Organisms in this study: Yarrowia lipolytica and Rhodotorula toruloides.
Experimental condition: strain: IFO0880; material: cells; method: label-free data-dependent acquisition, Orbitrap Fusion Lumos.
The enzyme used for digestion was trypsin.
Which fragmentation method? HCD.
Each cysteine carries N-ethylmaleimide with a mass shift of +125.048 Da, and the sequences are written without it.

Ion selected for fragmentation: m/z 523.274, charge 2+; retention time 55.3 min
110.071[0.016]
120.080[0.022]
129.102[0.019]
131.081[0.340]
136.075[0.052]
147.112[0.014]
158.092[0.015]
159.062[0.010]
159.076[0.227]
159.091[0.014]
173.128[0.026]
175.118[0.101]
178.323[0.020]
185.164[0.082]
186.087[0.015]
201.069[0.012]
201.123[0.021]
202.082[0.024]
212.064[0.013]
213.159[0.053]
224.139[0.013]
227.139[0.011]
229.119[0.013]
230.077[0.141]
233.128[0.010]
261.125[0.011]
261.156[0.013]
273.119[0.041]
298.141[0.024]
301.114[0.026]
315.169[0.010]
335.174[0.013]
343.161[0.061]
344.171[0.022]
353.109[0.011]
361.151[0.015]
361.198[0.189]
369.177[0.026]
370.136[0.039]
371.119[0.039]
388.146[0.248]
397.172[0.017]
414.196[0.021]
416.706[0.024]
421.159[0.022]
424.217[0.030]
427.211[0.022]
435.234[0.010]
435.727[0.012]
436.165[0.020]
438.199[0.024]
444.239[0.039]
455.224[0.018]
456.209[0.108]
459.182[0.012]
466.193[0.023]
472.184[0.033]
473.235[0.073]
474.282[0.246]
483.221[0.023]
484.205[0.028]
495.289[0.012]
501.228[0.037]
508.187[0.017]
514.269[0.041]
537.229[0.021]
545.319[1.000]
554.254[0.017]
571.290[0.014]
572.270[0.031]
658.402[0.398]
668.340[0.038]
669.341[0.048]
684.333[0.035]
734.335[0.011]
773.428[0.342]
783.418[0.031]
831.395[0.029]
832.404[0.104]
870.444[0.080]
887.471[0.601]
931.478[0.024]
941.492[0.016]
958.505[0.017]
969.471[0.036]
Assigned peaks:
ion	m/z
y4	545.319
y7	887.471
y5	658.402
y6	773.428
a2	131.081
b4	388.146
y3	474.282
b2	159.076
y2	361.198
ND internal	230.077
y1	175.118
y7-NH3	870.444
a5	473.235
NDL internal	343.161
p-H2O 2+	514.269
b3	273.119
b4-NH3	371.119
b4-H2O	370.136
y7 2+	444.239
b5	501.228
b6	572.270
b5-NH3	484.205
AND internal	301.114
ND-CO internal	202.082
b5-H2O	483.221
y2-NH3	344.171
DL-CO internal	201.123
ANDL internal	414.196
b6-H2O	554.254
y8	958.505
AN internal	186.087
y1-NH3	158.092
W immonium	159.091
DL internal	229.119
y7-NH3 2+	435.727
y7-H2O 2+	435.234
Assignment: SANDLALWR [50%]; alternatively SANDIALWR [50%]